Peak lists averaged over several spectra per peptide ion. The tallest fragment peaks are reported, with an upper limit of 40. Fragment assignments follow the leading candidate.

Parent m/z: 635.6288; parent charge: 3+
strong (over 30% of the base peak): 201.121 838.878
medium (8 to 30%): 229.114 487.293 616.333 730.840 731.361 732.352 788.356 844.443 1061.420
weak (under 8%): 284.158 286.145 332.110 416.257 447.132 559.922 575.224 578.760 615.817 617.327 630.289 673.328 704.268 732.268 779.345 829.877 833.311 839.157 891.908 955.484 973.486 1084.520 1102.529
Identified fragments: y(3) +LQR = 416.26, y(4) +A = 487.29, y(5) +E = 616.33, y(6) +D = 731.36, y(7) +L = 844.44, y(8) +E = 973.49, y(9) +Q[Deamidated] = 1102.53, y(10)(2+) +K = 615.82, y(11)(2+) +D = 673.33, y(12)(2+) +D = 730.84, y(13)(2+) +D = 788.36, y(14)(2+) +T = 838.88, b(2) +DI = 229.11, b(9) = 1061.42, y(2)-NH3 = 286.15, y(8)-H2O = 955.48, y(9)-H2O = 1084.52, y(13)-H2O(2+) = 779.35, y(14)-H2O(2+) = 829.88, a(2) = 201.12, TDD internal = 332.11, TDDD internal = 447.13, y(5) M+1 = 617.33, y(6) M+1 = 732.35
Best hit: DITDDDKQ[Deamidated]ELDEALQR (confidence 99%)
Calculated monoisotopic mass: 1903.8647 Da | Matched intensity: 93% | Protein match: Phosphoenolpyruvate carboxylase 1 (PEP1, P04711) | Protein's organism: Zea mays

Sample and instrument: The sample under study is from Zea mays. Spectra were acquired by CID fragmentation.